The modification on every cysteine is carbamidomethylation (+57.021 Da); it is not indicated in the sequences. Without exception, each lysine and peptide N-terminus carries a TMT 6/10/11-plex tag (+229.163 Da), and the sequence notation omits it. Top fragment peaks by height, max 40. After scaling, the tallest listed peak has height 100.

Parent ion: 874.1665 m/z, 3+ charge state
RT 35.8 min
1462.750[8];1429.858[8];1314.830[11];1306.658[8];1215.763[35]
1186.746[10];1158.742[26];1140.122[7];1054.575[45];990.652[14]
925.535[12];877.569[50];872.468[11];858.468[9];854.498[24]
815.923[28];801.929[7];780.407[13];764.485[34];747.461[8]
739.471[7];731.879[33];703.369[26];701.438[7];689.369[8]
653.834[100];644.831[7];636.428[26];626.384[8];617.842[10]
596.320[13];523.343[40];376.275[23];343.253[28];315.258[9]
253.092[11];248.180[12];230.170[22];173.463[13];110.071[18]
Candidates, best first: {"LPWLDAEHDVGPAILQIFK": 0.99}
PTMs: only the fixed ones
Monoisotopic mass: 2619.4830 Da
Intensity explained: 90%
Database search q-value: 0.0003
From protein: NmrA-like domain-containing protein (CTHT_0062230, G0SE31)
Taxon: Chaetomium thermophilum
Residues the ladder does not order: P2-W3
Interpreted peaks:
m/z 376.275: y1
m/z 523.343: y2
m/z 636.428: y3
m/z 764.485: y4
m/z 877.569: y5
m/z 990.652: y6
m/z 1158.742: y8
m/z 1215.763: y9
m/z 1314.830: y10
m/z 1429.858: y11
m/z 343.253: b1
m/z 626.384: b3
m/z 739.471: b4
m/z 854.498: b5
m/z 925.535: b6
m/z 1054.575: b7
m/z 596.320: b8^2+
m/z 1306.658: b9
m/z 653.834: b9^2+
m/z 703.369: b10^2+
m/z 1462.750: b11
m/z 731.879: b11^2+
m/z 780.407: b12^2+
m/z 815.923: b13^2+
m/z 872.468: b14^2+
m/z 747.461: y4-17
m/z 644.831: b9-18^2+
m/z 315.258: a1
m/z 253.092: internal-HD
m/z 110.071: imm(H)
m/z 230.170: whole tag

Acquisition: Source species: Thermochaetoides thermophila. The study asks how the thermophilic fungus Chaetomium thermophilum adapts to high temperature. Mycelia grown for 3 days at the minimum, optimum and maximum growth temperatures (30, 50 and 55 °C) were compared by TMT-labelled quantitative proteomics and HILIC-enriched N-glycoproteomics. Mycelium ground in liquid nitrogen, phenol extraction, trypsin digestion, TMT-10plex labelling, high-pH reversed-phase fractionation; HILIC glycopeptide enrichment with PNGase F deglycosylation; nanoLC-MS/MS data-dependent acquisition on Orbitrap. Digestion protease: trypsin. Fragmentation: HCD; instrument: Q Exactive Plus.